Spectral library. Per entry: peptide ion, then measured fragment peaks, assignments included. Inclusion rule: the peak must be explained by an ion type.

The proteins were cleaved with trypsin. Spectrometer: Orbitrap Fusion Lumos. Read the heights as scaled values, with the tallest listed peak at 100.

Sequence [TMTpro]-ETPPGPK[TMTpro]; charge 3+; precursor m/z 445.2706
252.13 4 (internal-PPG) | 274.69 27 (y2(2+)) | 305.21 7 (tag ion) | 351.73 9 (y4(2+)) |
400.25 17 (y5(2+)) | 406.26 7 (a1) | 434.26 43 (b1) | 451.32 34 (y1) |
507.31 11 (a2) | 517.29 30 (b2-18) | 535.30 100 (b2) | 548.37 33 (y2) |
587.38 2 (y3-18) | 605.39 34 (y3) | 702.45 30 (y4) | 786.43 5 (b5)
Chance of being right: 99%

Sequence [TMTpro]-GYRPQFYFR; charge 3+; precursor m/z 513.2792
120.08 55 (imm. F) | 175.12 33 (y1) | 305.16 13 (y2-17) | 305.22 9 (tag ion) |
322.19 7 (y2) | 341.21 10 (b3(2+)) | 362.24 11 (b1) | 373.19 9 (internal-PQF) |
420.71 8 (y6-17(2+)) | 453.76 10 (b5(2+)) | 485.25 10 (y3) | 525.30 20 (b2) |
527.29 21 (b6(2+)) | 632.32 28 (y4) | 760.38 19 (y5) | 857.43 100 (y6) |
996.50 13 (y7-17)
Chance of being right: 99%